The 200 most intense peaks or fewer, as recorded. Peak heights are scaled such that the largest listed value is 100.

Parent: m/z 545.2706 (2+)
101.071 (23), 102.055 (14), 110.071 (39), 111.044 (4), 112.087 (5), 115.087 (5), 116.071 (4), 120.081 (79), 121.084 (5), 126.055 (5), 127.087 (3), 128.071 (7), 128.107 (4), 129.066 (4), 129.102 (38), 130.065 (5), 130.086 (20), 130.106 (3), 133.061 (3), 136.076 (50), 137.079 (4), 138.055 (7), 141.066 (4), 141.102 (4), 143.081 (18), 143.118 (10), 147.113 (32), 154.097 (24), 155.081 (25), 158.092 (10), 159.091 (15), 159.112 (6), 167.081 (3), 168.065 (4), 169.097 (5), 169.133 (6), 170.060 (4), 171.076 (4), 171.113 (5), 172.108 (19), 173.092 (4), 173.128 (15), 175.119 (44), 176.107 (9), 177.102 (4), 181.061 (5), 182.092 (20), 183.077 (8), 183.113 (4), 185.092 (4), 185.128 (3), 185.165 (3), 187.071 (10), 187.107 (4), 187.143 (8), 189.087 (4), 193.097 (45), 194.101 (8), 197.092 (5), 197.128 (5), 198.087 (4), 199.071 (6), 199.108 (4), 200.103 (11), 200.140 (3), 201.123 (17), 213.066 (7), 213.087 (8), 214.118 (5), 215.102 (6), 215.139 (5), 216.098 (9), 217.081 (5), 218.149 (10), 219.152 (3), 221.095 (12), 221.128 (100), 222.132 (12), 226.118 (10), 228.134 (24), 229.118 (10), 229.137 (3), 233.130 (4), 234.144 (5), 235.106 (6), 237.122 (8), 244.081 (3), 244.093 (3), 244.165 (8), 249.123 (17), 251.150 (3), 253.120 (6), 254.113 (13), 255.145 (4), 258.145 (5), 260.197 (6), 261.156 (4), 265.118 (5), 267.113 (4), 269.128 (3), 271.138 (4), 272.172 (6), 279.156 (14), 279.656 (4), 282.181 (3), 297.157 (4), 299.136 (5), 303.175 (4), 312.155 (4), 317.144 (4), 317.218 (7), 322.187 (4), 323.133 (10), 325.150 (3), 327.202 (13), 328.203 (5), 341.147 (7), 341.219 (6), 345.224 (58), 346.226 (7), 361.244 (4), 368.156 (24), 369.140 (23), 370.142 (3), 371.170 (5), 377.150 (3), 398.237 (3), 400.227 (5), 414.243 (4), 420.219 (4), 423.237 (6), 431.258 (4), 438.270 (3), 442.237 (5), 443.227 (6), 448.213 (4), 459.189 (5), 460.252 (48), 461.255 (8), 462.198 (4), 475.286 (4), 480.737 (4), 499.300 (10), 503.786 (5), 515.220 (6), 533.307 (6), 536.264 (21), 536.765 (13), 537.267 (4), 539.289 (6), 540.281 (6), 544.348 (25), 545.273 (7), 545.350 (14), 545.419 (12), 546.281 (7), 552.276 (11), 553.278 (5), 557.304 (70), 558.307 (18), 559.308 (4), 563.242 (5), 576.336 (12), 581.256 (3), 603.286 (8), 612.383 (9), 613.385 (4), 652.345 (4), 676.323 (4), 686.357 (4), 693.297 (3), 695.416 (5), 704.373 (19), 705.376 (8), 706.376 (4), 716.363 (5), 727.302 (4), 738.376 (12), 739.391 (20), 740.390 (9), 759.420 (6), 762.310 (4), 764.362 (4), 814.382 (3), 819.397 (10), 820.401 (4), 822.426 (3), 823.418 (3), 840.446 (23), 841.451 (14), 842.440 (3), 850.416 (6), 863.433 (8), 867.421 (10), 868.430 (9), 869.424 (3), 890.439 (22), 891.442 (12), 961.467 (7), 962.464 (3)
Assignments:
101.071 → a1
112.087 → R-NH3 immonium
120.081 → F immonium
121.084 → F immonium isotope
158.092 → y1-NH3
172.108 → a2
175.119 → y1
182.092 → b2-H2O
183.077 → b2-NH3
200.103 → b2
254.113 → b3-NH3
271.138 → b3
279.156 → y5^2
279.656 → y5^2 isotope
345.224 → y3
346.226 → y3 isotope
368.156 → b4-H2O
369.140 → b4-NH3
370.142 → b4-NH3 isotope
442.237 → y4-H2O
443.227 → y4-NH3
460.252 → y4
461.255 → y4 isotope
515.220 → b5-H2O
536.264 → prec-H2O^2
536.765 → prec-H2O^2 isotope
537.267 → prec-H2O^2 2nd isotope
540.281 → y5-NH3
545.273 → prec^2
557.304 → y5
558.307 → y5 isotope
559.308 → y5 2nd isotope
704.373 → y6
705.376 → y6 isotope
706.376 → y6 2nd isotope
727.302 → b7-H2O
819.397 → y7
820.401 → y7 isotope
890.439 → y8
891.442 → y8 isotope
961.467 → y9
962.464 → y9 isotope
Peptide: QAADFPN(deam)GIR
Probability: 0.99
Modifications: deamidation on N7
Elemental formula: C47H72N14O16
Theoretical neutral mass: 1088.5251 Da
Precursor mass error: +1.4 ppm
Cleavages seen: 8 of 9
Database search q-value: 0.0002
From protein: RE18415p (Dmel\CG5516, Q9VF05)

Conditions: The sample was taken from Drosophila melanogaster. The digesting enzyme was trypsin. Data were collected with HCD fragmentation on Q Exactive.